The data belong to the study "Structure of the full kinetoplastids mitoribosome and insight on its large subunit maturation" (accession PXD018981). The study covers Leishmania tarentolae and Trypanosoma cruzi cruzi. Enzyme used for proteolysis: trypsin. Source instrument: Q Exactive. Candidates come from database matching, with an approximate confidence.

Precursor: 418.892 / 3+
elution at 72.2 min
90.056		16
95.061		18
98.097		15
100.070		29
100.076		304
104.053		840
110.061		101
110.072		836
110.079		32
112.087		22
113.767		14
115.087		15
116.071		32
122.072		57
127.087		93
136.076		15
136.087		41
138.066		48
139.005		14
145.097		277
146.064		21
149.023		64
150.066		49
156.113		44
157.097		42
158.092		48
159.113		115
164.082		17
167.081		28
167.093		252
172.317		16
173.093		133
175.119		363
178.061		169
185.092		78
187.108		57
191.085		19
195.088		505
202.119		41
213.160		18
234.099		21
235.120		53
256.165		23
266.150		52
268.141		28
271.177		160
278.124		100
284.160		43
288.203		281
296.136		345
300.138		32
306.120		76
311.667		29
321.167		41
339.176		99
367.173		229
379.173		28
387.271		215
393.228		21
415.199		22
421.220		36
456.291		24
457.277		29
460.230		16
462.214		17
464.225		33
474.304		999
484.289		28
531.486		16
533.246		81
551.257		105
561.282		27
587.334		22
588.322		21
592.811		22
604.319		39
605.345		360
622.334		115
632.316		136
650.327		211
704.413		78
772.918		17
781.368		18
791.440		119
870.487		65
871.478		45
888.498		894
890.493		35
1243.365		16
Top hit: ATGHPSVMSVLR 99%
Formula: C53H91N17O16S; Explained intensity: 83%; From protein: Uncharacterized protein (LtaPh_1507700, A0A640KDV4); Order taken from the database: A1-T2, G3-H4
Fragment ions: 474.304: y(4); 888.498: y(8); 104.053: M immonium; 110.072: H immonium; 195.088: int GH; 175.119: y(1); 605.345: y(5); 296.136: int TGH; 288.203: y(2); 145.097: a(2); 167.093: int GH-CO; 367.173: b(4); 387.271: y(3); 650.327: b(7); 271.177: y(2)-NH3; 632.316: b(7)-H2O; 173.093: b(2); 791.440: y(7); 622.334: a(7); 159.113: int SV-CO; 551.257: b(6); 278.124: int TGH-H2O; 339.176: a(4); 533.246: b(6)-H2O; 185.092: int PS; 704.413: y(6); 870.487: y(8)-H2O; 187.108: int SV; 235.120: int HP; 266.150: int PSV-H2O; 158.092: y(1)-NH3; 871.478: y(8)-NH3; 284.160: int PSV; 157.097: int PS-CO; 202.119: a(3); 421.220: int HPSV; 464.225: b(5); 457.277: y(4)-NH3; 379.173: int GHPS; 167.081: int PS-H2O; 456.291: y(4)-H2O; 112.087: R-NH3 immonium; 587.334: y(5)-H2O; 415.199: int PSVM; 588.322: y(5)-NH3; 781.368: b(8); 213.160: int VL